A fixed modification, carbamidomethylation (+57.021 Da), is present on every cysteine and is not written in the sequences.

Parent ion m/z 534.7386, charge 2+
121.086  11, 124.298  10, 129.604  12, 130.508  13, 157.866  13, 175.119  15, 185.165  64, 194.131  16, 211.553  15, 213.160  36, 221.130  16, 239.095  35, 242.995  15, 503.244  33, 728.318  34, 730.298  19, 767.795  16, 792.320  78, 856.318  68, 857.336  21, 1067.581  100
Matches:
1) VLEEM[Oxidation]EM[Oxidation]R | probable
Formula: C42H73N11O17S2; Precursor mass error: -0.1 ppm; Bond coverage: 2 of 7; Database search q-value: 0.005; From protein: Protein lin-7 homolog (LOC118267013, A0A2H1WWF0); Protein positions: 177-184; Protein's organism: Spodoptera frugiperda; Precursor neutral mass: 1067.463 Da; Order taken from the database: V1-L2, E3-M7
What each peak is:
175.119	y1
185.165	a2
213.160	b2
792.320	y6-CH4SO
856.318	y6

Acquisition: Species listed for the study: Spodoptera frugiperda and Trichoplusia ni. The sample: strain: High Five; material: cells; extract: tryptic peptides, high pH reversed-phase prefractionated; method: MaxQuant Andromeda peak list, HCD FTMS. Enzyme: trypsin. Note that fragments of known charge are reported as if singly charged.